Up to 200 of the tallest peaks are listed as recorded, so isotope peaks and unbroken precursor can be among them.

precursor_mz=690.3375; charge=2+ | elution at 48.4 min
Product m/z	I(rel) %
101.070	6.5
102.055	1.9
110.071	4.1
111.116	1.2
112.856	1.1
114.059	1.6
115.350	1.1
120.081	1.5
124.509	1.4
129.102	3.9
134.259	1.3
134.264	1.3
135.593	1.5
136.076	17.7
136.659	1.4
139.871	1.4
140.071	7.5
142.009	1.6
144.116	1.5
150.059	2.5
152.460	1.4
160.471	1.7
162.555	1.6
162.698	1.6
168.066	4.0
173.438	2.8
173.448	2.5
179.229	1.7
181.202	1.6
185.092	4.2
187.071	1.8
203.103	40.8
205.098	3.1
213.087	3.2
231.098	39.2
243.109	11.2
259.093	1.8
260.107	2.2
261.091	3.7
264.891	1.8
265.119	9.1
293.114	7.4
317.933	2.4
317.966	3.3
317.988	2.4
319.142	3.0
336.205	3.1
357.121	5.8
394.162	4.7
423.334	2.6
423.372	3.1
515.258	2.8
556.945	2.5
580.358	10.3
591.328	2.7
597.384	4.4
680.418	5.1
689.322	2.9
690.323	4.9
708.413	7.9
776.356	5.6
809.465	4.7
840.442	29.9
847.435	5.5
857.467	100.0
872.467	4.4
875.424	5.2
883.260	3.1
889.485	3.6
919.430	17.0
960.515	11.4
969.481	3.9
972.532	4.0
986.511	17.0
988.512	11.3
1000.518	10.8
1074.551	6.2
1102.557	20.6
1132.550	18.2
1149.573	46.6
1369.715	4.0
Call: TEYEPRVINQM (prob. 0.99)
Calculated monoisotopic mass: 1378.6551 Da
Error: +3.9 ppm
Backbone bonds with an ion: 8 of 10
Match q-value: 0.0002
Observed mass: 1378.660 Da
Residues whose order the peaks leave open: T1-E2, P5-R6
Marked peaks: y1 at 150.059, y7 at 857.467, y8 at 986.511, y9 at 1149.573, b2 at 231.098, b3 at 394.162, b6 at 776.356, b7 at 875.424, b8 at 988.512, b9 at 1102.557, y2-H2O at 260.107, y2-NH3 at 261.091, y7-NH3 at 840.442, y8-NH3 at 969.481, y9-NH3 at 1132.550, b2-H2O at 213.087, a2 at 203.103, a7 at 847.435, a8 at 960.515, int NQ at 243.109, int EY-CO at 265.119, int EY at 293.114, int PRVIN at 580.358, int PRVINQ at 708.413, immonium Q at 101.070, immonium E at 102.055, immonium Y at 136.076

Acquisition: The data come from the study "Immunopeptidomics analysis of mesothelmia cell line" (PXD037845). The biological source of the sample is Homo sapiens. The peptides under study were measured in the absence of a protease digestion step. Instrument = Orbitrap Fusion.